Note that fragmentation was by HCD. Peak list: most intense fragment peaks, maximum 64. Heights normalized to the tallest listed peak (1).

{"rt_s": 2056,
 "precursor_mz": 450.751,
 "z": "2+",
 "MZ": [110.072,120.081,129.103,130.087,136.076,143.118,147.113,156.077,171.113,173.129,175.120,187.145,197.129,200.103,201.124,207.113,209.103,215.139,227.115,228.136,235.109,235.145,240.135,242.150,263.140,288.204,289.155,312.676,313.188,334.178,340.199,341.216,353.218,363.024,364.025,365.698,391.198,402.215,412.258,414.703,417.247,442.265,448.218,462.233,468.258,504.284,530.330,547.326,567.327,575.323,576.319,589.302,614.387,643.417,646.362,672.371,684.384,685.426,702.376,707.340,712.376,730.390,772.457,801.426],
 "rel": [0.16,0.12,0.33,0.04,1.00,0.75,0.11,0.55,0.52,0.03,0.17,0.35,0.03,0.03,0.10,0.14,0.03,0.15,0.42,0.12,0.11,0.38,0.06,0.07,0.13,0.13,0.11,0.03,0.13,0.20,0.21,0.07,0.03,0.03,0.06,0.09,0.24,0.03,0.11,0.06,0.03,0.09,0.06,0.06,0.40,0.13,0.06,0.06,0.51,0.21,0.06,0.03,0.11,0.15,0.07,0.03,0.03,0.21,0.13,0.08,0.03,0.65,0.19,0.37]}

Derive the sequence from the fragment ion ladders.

The uncharged mass of the precursor at m/z 450.751 (2+) is 899.487 Da.

Here is the y series, read from the C-terminus and starting from water plus a proton (19.018):
y1 156.077: +137.059 = H
y2 227.115: +71.038 = A
y3 340.199: +113.084 = L/I
y4 468.258: +128.059 = Q
y5 567.327: +99.069 = V
y6 730.390: +163.063 = Y
y7 801.426: +71.036 = A
The whole peptide (MH+) lies 99.07 above the last y ion, matching V

The b series is read from the N-terminus and starts from a proton (1.007):
b2 171.113: +170.106 = possibly A + V, or G + L/I (order not shown)
b3 334.178: +163.065 = Y

The peptide matched here is VAYVQLAH; its mass is calculated as 899.487 Da. The steps do not tell L from I, so the letters chosen there are not shown by the ladders.

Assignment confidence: 0.99
Matched peaks:
110.072 → H immonium
136.076 → Y immonium
143.118 → a2
156.077 → y1
171.113 → b2
207.113 → int AY-CO
209.103 → y2-H2O
227.115 → y2
228.136 → int VQ
235.109 → int AY
235.145 → int YV-CO
242.150 → int QL
263.140 → int YV
313.188 → int QLA
334.178 → b3
340.199 → y3
365.698 → y6²⁺
391.198 → int YVQ
412.258 → int VQLA
462.233 → int AYVQ
468.258 → y4
504.284 → int YVQL
567.327 → y5
730.390 → y6
801.426 → y7